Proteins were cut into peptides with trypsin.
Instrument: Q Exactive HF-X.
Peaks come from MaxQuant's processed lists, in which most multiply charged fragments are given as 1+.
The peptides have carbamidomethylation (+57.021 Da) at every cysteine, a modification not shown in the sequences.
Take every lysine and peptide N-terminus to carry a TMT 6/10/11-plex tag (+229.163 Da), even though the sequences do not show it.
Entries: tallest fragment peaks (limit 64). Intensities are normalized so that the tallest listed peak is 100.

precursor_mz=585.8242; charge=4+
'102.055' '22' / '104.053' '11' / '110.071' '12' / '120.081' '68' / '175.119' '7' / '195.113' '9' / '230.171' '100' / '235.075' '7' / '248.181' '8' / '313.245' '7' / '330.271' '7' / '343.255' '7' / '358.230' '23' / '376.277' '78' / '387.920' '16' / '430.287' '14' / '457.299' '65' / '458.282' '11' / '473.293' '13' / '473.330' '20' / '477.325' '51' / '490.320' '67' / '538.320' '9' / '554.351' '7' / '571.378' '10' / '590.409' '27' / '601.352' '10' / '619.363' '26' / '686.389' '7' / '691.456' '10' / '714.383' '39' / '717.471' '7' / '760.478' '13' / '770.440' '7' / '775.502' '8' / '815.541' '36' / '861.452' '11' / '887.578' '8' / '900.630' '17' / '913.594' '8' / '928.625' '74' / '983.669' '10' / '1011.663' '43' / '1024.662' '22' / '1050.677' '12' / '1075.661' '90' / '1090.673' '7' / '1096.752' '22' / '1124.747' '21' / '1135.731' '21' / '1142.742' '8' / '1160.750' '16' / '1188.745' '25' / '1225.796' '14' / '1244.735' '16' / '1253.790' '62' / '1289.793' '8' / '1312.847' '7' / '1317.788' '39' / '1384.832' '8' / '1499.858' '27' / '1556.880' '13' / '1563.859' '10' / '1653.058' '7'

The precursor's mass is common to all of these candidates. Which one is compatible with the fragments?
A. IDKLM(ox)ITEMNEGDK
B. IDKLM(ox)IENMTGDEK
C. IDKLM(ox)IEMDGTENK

Which one? C, IDKLM(ox)IEMDGTENK.

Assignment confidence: 0.99
Peak assignments:
230.171  whole tag
1075.661  b(5)
376.277  y(1)
928.625  b(4)
490.320  y(2)
1253.790  b(7)-CH4SO
1011.663  b(5)-CH4SO
1317.788  b(7)
815.541  b(3)
1499.858  b(9)-CH4SO
619.363  y(3)
1188.745  b(6)
102.055  immonium E
1124.747  b(6)-CH4SO
900.630  a(4)
1160.750  a(6)
430.287  a(2)
1556.880  b(10)-CH4SO
473.293  y(2)-NH3
458.282  b(2)
104.053  immonium M
1563.859  b(9)
601.352  y(3)-H2O
1289.793  a(7)
1384.832  b(8)-CH4SO
343.255  b(1)